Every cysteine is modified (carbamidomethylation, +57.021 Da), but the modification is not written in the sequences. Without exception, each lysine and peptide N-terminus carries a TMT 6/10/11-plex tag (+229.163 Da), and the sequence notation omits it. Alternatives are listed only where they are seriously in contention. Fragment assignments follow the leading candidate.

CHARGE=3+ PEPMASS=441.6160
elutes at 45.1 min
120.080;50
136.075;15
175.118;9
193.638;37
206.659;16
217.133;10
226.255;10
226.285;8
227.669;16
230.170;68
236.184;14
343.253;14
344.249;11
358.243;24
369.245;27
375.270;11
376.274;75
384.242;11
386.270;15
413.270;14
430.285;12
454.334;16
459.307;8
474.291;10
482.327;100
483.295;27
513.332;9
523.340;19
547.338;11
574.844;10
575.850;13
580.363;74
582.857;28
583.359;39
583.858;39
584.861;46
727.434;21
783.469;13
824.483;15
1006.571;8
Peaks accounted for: y1 376.274 | y2 523.340 | y3 580.363 | y4 727.434 | y5 824.483 | b1 386.270 | b1^2 193.638 | b2-17 482.327 | b5-17 783.469 | immonium F 120.080 | tag ion 230.170
Likeliest peptide: RIPFGFK (confidence 0.99)
Elemental formula: C59[13C]8H105N13[15N]2O12
Monoisotopic mass: 1321.8276 Da
Backbone bonds with an ion: 6 of 6
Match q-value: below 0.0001
Stretches of unproven order: none

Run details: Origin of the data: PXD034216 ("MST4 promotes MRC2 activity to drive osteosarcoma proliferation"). Organism of origin: Homo sapiens. Conditions of this sample: strain: SaOS-2; material: osteosarcoma cells; tmt mix: MST4 overexpression and empty vector control, three replicates each. Proteins were subjected to digestion with trypsin. MS2 spectra: HCD, acquired on Orbitrap Fusion.